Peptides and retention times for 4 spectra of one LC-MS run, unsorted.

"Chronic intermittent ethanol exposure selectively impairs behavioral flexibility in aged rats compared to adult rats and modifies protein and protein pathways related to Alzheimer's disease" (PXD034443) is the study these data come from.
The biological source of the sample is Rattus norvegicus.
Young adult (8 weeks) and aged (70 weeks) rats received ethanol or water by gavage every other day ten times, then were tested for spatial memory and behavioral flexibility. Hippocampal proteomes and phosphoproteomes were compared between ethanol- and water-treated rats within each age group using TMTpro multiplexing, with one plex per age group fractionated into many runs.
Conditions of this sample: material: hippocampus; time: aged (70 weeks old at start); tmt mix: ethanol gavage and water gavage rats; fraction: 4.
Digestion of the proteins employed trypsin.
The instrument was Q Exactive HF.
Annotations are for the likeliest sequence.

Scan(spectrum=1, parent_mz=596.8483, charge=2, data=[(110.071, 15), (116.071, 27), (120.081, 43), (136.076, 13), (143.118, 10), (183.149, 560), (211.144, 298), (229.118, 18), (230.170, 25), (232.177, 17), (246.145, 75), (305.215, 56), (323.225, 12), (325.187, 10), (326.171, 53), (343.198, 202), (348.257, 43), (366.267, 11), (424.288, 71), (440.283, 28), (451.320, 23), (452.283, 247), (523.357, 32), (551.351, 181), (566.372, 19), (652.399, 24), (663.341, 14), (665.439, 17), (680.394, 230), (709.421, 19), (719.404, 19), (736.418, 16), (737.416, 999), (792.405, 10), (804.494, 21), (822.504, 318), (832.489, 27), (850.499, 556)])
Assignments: y2+ (246.145); y3+ (343.198); b1+ (452.283); b2+ (551.351); b3+ (680.394); b4+ (737.416); b5+ (850.499); y2-NH3+ (229.118); y3-H2O+ (325.187); y3-NH3+ (326.171); b4-H2O+ (719.404); b5-H2O+ (832.489); a1+ (424.288); a2+ (523.357); a3+ (652.399); a4+ (709.421); a5+ (822.504); int. LP-CO (183.149); int. LP (211.144); F immonium (120.081); tag ion (305.215)
Potential peptides:
* [TMTpro]-FVEGLPIN (very strong, 99%)
tR = 91.4 min

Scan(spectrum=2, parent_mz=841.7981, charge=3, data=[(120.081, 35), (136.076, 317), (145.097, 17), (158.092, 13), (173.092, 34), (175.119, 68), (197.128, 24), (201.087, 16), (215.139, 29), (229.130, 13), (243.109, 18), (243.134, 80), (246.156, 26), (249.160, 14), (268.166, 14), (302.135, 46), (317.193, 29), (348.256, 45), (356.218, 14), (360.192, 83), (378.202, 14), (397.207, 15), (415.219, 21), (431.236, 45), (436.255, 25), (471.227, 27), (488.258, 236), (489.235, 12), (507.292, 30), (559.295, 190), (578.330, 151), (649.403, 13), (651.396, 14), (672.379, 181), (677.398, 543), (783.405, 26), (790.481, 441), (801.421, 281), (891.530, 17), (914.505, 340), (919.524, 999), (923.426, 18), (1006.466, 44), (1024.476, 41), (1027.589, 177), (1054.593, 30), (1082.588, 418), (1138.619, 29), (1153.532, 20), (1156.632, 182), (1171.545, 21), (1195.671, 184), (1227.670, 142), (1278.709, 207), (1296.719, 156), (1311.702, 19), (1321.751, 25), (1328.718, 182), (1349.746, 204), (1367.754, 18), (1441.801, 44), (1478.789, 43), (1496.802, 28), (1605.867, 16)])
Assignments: y1+ (175.119); y2+ (246.156); y3+ (317.193); y4+ (431.236); y5+ (488.258); y6+ (559.295); y7+ (672.379); y8+ (801.421); y9+ (914.505); y10+ (1027.589); y11+ (1156.632); y12+ (1227.670); y13+ (1328.718); y14+ (1441.801); b1+ (436.255); b2+ (507.292); b3+ (578.330); b4+ (677.398); b5+ (790.481); b6+ (919.524); b7+ (1082.588); b8+ (1195.671); b9+ (1296.719); b10+ (1367.754); b11+ (1496.802); y1-NH3+ (158.092); y2-NH3+ (229.130); y5-NH3+ (471.227); y8-H2O+ (783.405); y11-H2O+ (1138.619); y13-NH3+ (1311.702); b9-H2O+ (1278.709); b10-H2O+ (1349.746); b11-H2O+ (1478.789); a4+ (649.403); a6+ (891.530); a7+ (1054.593); int. TA-CO (145.097); int. TA (173.092); int. LT-H2O (197.128); int. AE (201.087); int. LT (215.139); int. AGN (243.109); int. LE (243.134); int. TAE (302.135); int. EIL (356.218); int. YLT-H2O (360.192); int. YLT (378.202); int. LTAE (415.219); Y immonium (136.076)
Potential peptides:
* [TMTpro]-MAAVLEYLTAEILELAGNAAR (very strong, 99%)
tR = 109.3 min

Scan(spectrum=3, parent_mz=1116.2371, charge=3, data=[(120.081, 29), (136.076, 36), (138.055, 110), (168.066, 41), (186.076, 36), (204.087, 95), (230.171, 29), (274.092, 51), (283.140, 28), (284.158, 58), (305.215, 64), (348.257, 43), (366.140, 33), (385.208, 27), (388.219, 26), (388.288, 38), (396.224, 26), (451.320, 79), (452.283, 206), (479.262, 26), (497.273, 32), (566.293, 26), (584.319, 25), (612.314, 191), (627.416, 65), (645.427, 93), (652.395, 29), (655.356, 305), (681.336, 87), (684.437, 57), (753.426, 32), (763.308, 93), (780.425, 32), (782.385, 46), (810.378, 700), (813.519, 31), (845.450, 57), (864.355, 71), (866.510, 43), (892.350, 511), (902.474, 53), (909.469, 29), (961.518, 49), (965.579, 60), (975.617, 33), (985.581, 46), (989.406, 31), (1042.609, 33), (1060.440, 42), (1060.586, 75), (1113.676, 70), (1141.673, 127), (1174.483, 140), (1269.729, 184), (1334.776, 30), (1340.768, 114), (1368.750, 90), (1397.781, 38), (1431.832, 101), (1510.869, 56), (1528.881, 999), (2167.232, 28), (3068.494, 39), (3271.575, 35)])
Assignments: y4+ (388.219); y9+ (845.450); y10+ (902.474); y11+ (1334.776); y12+ (1431.832); y13+ (1528.881); b1+ (452.283); b2+ (612.314); b3+ (763.308); b4+ (892.350); b5+ (989.406); b6+ (1060.440); b8+ (1174.483); a2+ (584.319); a4+ (864.355); int. PAGG (283.140); int. PAGGL (396.224); int. PAGGLT (497.273); int. PPK[TMTpro] (627.416); int. PPK[TMTpro]G (684.437); F immonium (120.081); tag ion (305.215)
Potential peptides:
* [TMTpro]-FC[Carbamidomethyl]C[Trioxidation]EPAGGLTSLTEPPK[TMTpro]GPGFGVQAGL (strong, 90%)
tR = 102.6 min

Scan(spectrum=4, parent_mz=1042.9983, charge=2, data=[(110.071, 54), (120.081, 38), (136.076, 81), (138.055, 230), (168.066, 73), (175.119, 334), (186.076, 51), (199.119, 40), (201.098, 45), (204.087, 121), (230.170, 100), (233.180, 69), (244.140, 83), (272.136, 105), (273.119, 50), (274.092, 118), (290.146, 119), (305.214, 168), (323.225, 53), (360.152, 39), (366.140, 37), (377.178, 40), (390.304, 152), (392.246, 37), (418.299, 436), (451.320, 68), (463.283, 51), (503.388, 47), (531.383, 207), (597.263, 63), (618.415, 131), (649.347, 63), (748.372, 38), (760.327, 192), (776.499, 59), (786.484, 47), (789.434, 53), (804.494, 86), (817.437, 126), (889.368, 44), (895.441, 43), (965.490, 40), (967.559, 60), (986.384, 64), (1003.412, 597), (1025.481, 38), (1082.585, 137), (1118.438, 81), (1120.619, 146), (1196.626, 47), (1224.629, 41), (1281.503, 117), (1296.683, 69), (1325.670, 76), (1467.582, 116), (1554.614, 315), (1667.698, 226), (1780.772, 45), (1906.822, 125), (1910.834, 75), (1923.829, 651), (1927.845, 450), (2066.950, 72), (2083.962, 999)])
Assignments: y1+ (175.119); y2+ (290.146); y3+ (377.178); y5+ (597.263); y6+ (760.327); y7+ (889.368); y8+ (1003.412); y9+ (1118.438); y10+ (1281.503); y11+ (1467.582); y12+ (1554.614); y13+ (1667.698); b1+ (418.299); b2+ (531.383); b3+ (618.415); b4+ (804.494); b5+ (967.559); b6+ (1082.585); b7+ (1196.626); b8+ (1325.670); y2-H2O+ (272.136); y2-NH3+ (273.119); y3-NH3+ (360.152); y8-NH3+ (986.384); b4-H2O+ (786.484); a1+ (390.304); a2+ (503.388); a4+ (776.499); Y immonium (136.076); tag ion (305.214)
Potential peptides:
* [TMTpro]-LISWYDNEYGYSN[Deamidated]R (very strong, 99%)
tR = 83.5 min